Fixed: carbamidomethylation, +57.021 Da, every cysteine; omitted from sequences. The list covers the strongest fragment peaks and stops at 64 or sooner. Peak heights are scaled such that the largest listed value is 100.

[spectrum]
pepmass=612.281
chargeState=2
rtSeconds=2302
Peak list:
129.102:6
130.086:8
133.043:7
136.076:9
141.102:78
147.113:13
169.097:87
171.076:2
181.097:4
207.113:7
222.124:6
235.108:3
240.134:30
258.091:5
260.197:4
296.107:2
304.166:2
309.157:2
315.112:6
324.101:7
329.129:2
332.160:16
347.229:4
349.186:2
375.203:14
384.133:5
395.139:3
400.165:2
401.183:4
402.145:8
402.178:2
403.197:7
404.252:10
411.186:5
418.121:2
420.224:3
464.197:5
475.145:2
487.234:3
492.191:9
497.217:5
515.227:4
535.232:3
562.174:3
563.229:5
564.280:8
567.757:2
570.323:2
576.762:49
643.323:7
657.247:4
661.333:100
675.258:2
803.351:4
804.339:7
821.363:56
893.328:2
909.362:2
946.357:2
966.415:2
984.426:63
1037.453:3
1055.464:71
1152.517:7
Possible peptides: {"APAYCPCGSIK": "secure"}
Mods: only the fixed ones
Formula: C52H82N14O16S2
Monoisotopic mass: 1222.5475 Da
Share of listed intensity explained: 93%
Backbone bonds with an ion: 10 of 10
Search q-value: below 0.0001
Residues the ladder does not order: none
Fragment annotation:
ion	m/z
y6	661.333
b2	169.097
a2	141.102
y9	1055.464
y8	984.426
y7	821.363
y10 2+	576.762
b3	240.134
PAY internal	332.160
a4	375.203
y1	147.113
y4	404.252
immonium Y	136.076
PAYC internal	492.191
y5	564.280
PCGS internal	402.145
y1-NH3	130.086
y7-NH3	804.339
YC internal	324.101
immonium C(cam)	133.043
b4	403.197
y10	1152.517
AY-CO internal	207.113
y6-H2O	643.323
y1-H2O	129.102
PCG internal	315.112
b3-H2O	222.124
CP internal	258.091
y7 2+	411.186
b5	563.229
y7-H2O	803.351
PCGSI internal	515.227
y2	260.197
y3	347.229
AYC internal	395.139
y9-H2O	1037.453
a5	535.232
AY internal	235.108
y10-H2O 2+	567.757
CPC internal	418.121
b9-H2O	946.357
YC-CO internal	296.107
CPCG internal	475.145
y8-H2O	966.415
y7-H2O 2+	402.178

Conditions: Source species: Entamoeba histolytica HM-1:IMSS. Digest: trypsin. Spectra from Orbitrap Fusion Lumos.